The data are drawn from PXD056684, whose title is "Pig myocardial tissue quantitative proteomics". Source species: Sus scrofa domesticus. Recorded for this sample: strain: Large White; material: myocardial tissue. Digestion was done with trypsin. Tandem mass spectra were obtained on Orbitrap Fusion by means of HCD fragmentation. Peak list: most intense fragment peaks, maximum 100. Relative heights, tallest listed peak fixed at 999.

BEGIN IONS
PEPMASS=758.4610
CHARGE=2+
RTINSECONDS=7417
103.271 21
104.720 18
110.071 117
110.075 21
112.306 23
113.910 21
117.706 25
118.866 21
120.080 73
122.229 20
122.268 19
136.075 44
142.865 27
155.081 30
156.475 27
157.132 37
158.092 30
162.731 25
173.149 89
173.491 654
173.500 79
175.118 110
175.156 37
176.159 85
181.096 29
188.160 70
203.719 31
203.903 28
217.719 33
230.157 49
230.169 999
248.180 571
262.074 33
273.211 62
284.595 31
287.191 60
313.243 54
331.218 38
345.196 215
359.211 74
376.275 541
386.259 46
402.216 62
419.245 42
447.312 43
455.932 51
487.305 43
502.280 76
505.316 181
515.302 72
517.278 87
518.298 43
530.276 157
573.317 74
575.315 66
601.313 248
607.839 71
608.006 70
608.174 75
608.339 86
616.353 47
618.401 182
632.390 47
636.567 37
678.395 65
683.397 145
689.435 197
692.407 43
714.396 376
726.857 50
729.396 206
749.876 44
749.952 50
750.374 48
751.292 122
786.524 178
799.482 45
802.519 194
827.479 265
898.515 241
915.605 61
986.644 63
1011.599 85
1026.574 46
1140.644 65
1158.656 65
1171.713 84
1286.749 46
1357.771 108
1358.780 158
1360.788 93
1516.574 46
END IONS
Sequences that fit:
1. [TMT6plex]-N[Deamidated]GQALLALEK[TMT6plex] (firm, 99%)
Elemental formula: C62[13C]8H120N14[15N]2O20
Calculated monoisotopic mass: 1514.9074 Da
Bonds covered: 9 of 9
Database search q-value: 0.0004
Order not shown by the fragments: none
Peak labels:
- 230.169: tag ion
- 345.196: b1
- 376.275: y1
- 402.216: b2
- 487.305: y2-H2O
- 502.280: a3
- 505.316: y2
- 530.276: b3
- 573.317: a4
- 601.313: b4
- 618.401: y3
- 689.435: y4
- 714.396: b5
- 749.952: p-NH3++
- 799.482: a6
- 802.519: y5
- 827.479: b6
- 898.515: b7
- 915.605: y6
- 986.644: y7
- 1011.599: b8
- 1140.644: b9
- 1171.713: y9